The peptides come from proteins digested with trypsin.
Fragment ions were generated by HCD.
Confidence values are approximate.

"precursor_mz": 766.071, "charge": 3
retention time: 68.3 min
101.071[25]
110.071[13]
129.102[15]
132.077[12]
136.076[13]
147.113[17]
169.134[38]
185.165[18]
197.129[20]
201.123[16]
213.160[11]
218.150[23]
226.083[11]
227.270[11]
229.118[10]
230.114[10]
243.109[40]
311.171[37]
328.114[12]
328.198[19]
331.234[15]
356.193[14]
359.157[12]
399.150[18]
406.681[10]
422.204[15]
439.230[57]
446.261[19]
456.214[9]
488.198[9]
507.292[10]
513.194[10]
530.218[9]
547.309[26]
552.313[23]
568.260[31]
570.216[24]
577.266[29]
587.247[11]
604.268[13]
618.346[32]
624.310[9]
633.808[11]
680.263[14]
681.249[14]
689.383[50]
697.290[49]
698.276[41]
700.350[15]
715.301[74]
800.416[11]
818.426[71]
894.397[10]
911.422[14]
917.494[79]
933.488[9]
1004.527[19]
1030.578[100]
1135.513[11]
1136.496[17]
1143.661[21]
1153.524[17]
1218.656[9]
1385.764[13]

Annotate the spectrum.
101.07,a1
129.10,y1-H2O
147.11,y1
169.13,PV-CO internal
185.17,LV-CO internal
197.13,PV internal
201.12,y2-NH3
213.16,LV internal
218.15,y2
229.12,VE internal
230.11,b2
243.11,NQ internal
311.17,PVN internal
328.11,b3-NH3
331.23,y3
356.19,NQI internal
359.16,AATD internal
399.15,b4-NH3
439.23,QPVN internal
446.26,y4
513.19,b5-NH3
530.22,b5
547.31,y5
552.31,PVNQI internal
570.22,b6-NH3
587.25,b6
618.35,y6
689.38,y7
697.29,b7-H2O
698.28,b7-NH3
715.30,b7
800.42,y8-H2O
818.43,y8
894.40,b9-NH3
911.42,b9
917.49,y9
1030.58,y10
1135.51,b11-H2O
1136.50,b11-NH3
1143.66,y11
1153.52,b11
1385.76,y13

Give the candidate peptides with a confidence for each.
QTDANGQPVNQILVEAATDIAK (fairly high)